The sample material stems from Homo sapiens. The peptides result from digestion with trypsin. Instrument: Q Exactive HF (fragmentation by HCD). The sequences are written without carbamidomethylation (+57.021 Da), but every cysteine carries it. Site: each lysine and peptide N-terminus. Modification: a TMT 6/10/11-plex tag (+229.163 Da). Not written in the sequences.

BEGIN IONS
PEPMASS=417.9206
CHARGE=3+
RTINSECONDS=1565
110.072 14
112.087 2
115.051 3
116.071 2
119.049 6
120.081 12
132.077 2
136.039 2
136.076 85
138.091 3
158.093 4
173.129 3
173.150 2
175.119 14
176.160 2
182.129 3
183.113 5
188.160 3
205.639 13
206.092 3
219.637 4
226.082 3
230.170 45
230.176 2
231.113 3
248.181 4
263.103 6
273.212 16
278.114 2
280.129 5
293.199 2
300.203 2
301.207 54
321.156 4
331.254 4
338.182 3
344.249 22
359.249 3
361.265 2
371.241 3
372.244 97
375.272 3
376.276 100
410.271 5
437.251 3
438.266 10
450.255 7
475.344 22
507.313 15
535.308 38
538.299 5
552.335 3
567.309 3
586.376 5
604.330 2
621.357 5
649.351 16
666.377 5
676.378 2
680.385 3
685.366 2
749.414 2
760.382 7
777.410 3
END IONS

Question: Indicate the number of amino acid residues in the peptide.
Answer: Peptide length = 7 residues.

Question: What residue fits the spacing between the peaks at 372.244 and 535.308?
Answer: The spacing of 163.064 matches tyrosine (Y), whose residue mass is 163.063.

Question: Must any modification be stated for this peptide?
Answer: No, nothing to report.

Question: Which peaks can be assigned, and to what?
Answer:
376.276,y1
475.344,y2
301.207,b1
372.244,b2
535.308,b3
649.351,b4
777.410,b5
359.249,y1-NH3
586.376,y3-NH3
760.382,b5-NH3
273.212,a1
344.249,a2
507.313,a3
621.357,a4
749.414,a5
278.114,int YN
136.076,Imm-Y
230.170,tag ion

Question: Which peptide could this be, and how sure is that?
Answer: AAYNQVK - firm

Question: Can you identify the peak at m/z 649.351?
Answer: m/z 649.351 is due to b4, that is, the first 4 residues (AAYN), charge 1+.

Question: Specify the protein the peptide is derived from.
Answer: Cytochrome b-c1 complex subunit 2, mitochondrial (UQCRC2, P22695), residues 353 to 359.

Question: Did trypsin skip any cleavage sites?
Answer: No site was missed.

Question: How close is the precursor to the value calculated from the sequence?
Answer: Calculated m/z 417.9202 implies an error of +0.9 ppm.